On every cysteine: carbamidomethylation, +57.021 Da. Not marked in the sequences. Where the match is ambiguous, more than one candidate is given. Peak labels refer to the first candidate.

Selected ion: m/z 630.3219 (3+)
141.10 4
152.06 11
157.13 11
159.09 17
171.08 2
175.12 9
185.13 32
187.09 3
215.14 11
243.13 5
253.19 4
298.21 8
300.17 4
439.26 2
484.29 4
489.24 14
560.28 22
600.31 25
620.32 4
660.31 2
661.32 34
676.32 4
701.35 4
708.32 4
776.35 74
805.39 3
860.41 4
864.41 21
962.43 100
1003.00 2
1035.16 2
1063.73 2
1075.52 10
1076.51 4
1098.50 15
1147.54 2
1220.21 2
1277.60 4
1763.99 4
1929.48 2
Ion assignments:
  175.12 y_1 +R
  489.24 y_4 +GQE
  560.28 y_5 +A
  661.32 y_6 +T
  776.35 y_7 +D
  962.43 y_8 +W
  1075.52 y_9 +I
  215.14 TL internal
  300.17 IW internal
  159.09 W immonium
Peptide call: DRTVTLQIWDTAGQER (fairly confident, 90%)
Taxon: Caenorhabditis elegans
Precursor neutral mass: 1887.944 Da

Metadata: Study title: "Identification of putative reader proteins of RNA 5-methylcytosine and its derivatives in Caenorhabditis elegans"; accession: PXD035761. The specimen is from Caenorhabditis elegans. Conditions of this sample: material: whole worm lysate, RNA bait pulldown; time: gravid adult; medium: NGM plates with E. coli HB101. The enzyme used for digestion was trypsin. The instrument in this experiment was Q Exactive. Where isotope peaks gave a fragment's charge, it was converted to its singly charged m/z.